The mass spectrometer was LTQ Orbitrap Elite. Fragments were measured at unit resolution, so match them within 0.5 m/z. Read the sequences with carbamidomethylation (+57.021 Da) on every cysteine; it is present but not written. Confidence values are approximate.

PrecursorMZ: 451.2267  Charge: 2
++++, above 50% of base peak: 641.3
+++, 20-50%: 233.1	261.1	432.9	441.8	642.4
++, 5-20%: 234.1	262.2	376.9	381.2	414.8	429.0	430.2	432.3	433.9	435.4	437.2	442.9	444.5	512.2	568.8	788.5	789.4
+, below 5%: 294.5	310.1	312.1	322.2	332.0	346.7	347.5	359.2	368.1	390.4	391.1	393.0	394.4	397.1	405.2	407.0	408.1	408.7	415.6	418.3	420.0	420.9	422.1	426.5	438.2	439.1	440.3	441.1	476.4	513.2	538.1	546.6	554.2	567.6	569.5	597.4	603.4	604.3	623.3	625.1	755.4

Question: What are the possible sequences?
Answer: LFEMAYK [90%]

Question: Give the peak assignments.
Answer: a2 at 233.1 | b2 at 261.1 | y2 at 310.1 | y3 at 381.2 | y4 at 512.2 | y4+i at 513.2 | y5-18 at 623.3 | y5 at 641.3 | y5+i at 642.4 | b6 at 755.4 | y6 at 788.5 | y6+i at 789.4